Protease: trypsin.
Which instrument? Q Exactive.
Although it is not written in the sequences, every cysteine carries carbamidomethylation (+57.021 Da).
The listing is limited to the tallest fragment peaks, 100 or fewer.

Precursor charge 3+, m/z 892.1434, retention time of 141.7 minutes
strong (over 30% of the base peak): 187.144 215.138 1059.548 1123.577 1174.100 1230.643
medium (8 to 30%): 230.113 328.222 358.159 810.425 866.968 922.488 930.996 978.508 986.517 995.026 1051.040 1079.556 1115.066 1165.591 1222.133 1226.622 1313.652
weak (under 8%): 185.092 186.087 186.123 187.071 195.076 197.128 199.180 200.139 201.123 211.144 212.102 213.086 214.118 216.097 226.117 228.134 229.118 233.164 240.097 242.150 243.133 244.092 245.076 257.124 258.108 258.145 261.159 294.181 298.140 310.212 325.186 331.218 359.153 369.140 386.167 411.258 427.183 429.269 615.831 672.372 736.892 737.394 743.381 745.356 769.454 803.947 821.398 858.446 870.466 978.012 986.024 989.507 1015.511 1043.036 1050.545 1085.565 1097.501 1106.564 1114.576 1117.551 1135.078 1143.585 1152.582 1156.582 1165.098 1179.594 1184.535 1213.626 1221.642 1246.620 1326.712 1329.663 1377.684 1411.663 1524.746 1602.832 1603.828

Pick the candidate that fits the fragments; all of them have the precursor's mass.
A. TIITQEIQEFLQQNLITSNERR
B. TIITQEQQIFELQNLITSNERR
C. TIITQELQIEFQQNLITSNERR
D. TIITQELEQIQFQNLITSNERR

B. Matched b and y ions by option: 10 for A, 15 for B, 10 for C and 10 for D.

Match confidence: confident, 99%
Peak identities: y2 = 331.218; y10 = 1230.643; y10²⁺ = 615.831; y11²⁺ = 672.372; y12²⁺ = 736.892; y13²⁺ = 810.425; y14²⁺ = 866.968; y15²⁺ = 930.996; y16²⁺ = 995.026; y17²⁺ = 1059.548; y18²⁺ = 1123.577; y19²⁺ = 1174.100; b2 = 215.138; b3 = 328.222; b4 = 429.269; y6-NH3 = 745.356; y7-NH3 = 858.446; y9-NH3 = 1085.565; y10-NH3 = 1213.626; y11-NH3 = 1326.712; y13-NH3 = 1602.832; y15-NH3²⁺ = 922.488; y16-H2O²⁺ = 986.024; y16-NH3²⁺ = 986.517; y17-H2O²⁺ = 1050.545; y17-NH3²⁺ = 1051.040; y18-H2O²⁺ = 1114.576; y18-NH3²⁺ = 1115.066; y19-H2O²⁺ = 1165.098; y19-NH3²⁺ = 1165.591; y20-H2O²⁺ = 1221.642; y20-NH3²⁺ = 1222.133; b2-H2O = 197.128; b3-H2O = 310.212; b4-H2O = 411.258; a2 = 187.144; NL-CO internal = 200.139; TQ-H2O internal = 212.102; NE-CO internal = 216.097; NL internal = 228.134; TQ internal = 230.113; IF-CO internal = 233.164; QE-H2O internal = 240.097; QI internal = 242.150; EL internal = 243.133; NE internal = 244.092; QQ internal = 257.124; QE internal = 258.108; IF internal = 261.159; TQE internal = 359.153; QEQ internal = 386.167; y12²⁺+i = 737.394; y13-NH3+i = 1603.828